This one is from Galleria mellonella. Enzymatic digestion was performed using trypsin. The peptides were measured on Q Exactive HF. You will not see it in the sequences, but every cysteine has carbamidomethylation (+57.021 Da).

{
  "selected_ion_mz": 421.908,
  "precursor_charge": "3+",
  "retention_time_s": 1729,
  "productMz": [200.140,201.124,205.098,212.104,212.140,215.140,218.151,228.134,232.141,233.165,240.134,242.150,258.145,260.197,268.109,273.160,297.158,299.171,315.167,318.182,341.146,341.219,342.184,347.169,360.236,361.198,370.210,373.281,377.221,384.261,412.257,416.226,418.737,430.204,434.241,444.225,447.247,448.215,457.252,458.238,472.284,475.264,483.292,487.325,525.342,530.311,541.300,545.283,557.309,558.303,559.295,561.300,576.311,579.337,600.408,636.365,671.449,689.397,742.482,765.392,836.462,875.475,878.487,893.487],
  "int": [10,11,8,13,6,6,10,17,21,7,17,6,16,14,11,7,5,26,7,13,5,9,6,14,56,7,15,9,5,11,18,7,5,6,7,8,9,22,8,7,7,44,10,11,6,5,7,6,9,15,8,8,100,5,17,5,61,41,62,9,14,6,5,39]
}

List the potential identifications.
LGSLGFITN[Deamidated]GRK
Est. probability: 0.99
Not ruled out: n/a

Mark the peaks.
- internal-SL, 201.124
- internal-GF, 205.098
- internal-IT, 215.140
- b3-H2O, 240.134
- b3, 258.145
- internal-GSLG, 315.167
- internal-LGF, 318.182
- y3, 360.236
- y7++, 418.737
- internal-TN[Deamidated]GR, 430.204
- y8++, 447.247
- y4-H2O, 457.252
- y4-NH3, 458.238
- y4, 475.264
- b6-H2O, 557.309
- y5-H2O, 558.303
- y5, 576.311
- y6, 689.397
- y7, 836.462
- y8-H2O, 875.475
- y8, 893.487

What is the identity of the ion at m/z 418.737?
Identity of m/z 418.737: y7++ - the last 7 residues (FITNGRK), charge 2+.

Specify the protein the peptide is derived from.
Carboxylesterase 5A isoform X1 (LOC113518862, A0A6J1WV80), residues 168 to 179.

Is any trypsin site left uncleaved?
Uncut after R11; total 1.

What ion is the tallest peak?
Ion: y5. m/z: 576.311. Corresponds to the last 5 residues (TNGRK), charge 1+.